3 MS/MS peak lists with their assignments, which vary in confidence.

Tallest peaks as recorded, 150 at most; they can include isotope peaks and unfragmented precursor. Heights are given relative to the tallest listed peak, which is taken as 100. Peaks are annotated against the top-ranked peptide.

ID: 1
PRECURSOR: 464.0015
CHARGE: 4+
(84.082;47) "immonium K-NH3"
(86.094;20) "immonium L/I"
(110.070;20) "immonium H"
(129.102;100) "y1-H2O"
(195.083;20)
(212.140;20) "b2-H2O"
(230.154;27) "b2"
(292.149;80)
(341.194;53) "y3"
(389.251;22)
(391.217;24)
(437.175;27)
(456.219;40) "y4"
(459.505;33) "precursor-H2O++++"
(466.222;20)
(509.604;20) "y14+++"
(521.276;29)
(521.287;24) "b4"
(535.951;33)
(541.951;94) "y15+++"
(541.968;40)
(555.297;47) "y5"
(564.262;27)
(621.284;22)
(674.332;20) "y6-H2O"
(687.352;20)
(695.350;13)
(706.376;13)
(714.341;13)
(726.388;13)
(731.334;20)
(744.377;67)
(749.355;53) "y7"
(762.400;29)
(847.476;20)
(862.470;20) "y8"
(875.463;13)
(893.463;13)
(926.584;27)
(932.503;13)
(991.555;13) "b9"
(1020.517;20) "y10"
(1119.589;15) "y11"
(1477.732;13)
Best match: TKPH(+57.02)VNVGTIGHVDHGK, probability 0.60; (+57.02)-TKPHVNVGTIGHVDHGK, probability 0.10

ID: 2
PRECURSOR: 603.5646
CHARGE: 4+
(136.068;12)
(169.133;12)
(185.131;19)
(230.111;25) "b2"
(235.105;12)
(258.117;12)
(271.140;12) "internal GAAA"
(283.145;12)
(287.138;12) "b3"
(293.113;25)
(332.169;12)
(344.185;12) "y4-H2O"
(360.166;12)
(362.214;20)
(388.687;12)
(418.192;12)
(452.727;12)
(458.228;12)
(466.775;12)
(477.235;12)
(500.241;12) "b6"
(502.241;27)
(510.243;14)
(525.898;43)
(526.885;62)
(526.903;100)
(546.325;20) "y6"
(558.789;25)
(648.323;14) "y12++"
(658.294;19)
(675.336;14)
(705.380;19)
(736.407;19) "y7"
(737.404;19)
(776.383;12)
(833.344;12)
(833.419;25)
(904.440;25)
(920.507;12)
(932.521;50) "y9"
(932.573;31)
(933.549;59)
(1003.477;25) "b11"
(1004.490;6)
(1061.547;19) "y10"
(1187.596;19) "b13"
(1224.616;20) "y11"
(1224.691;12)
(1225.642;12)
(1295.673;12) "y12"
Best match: TQGAAAFEGAVIAYEPVW(+3.99)AIGTGK, probability 0.40

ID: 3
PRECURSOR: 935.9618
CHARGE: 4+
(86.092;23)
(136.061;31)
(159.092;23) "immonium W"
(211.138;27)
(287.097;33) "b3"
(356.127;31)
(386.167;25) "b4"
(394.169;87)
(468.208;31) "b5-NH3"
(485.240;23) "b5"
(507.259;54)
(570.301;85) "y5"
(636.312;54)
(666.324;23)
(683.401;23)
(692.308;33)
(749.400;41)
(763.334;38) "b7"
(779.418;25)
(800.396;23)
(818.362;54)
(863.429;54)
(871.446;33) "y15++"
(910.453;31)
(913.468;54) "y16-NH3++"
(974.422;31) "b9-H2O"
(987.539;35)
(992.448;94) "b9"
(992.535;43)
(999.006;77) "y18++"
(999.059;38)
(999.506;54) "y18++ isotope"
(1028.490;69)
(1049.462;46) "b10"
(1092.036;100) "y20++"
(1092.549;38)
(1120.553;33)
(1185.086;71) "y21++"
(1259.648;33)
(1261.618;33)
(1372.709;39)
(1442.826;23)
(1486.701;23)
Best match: N(+0.98)GNVVDYQTGPIIWGEPGTNGQHAFYQLIHQGTK, probability 0.80; NGN(+0.98)VVDYQTGPIIWGEPGTNGQHAFYQLIHQGTK, probability 0.10
Species: Escherichia coli

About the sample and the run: Organism of origin: Escherichia coli. Protein cleavage by trypsin. Mass spectrometer used: TripleTOF 5600.